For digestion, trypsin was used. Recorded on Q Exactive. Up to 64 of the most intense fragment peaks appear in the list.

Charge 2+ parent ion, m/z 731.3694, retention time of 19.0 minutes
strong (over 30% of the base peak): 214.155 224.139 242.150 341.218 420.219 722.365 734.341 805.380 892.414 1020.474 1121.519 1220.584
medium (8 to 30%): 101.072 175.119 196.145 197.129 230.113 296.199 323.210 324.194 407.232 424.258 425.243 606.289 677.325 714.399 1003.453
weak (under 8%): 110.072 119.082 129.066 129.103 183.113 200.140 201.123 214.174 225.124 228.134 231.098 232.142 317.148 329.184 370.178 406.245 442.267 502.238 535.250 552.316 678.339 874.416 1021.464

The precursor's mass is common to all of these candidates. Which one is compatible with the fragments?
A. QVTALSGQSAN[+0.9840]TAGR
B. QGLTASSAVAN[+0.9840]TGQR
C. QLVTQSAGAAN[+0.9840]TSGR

C, sequence QLVTQSAGAAN[+0.9840]TSGR.

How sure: 99%
Assignments: 175.12 y1, 232.14 y2, 420.22 y4, 535.25 y5, 606.29 y6, 677.33 y7, 734.34 y8, 805.38 y9, 892.41 y10, 1020.47 y11, 1121.52 y12, 1220.58 y13, 242.15 b2, 341.22 b3, 442.27 b4, 874.42 y10-H2O, 1003.45 y11-NH3, 224.14 b2-H2O, 225.12 b2-NH3, 323.21 b3-H2O, 324.19 b3-NH3, 424.26 b4-H2O, 425.24 b4-NH3, 552.32 b5-H2O, 101.07 a1, 214.16 a2, 722.37 p-H2O++, 129.07 int(AG), 183.11 int(VT-H2O), 201.12 int(VT), 230.11 int(TQ), 317.15 int(TQS), 329.18 int(VTQ)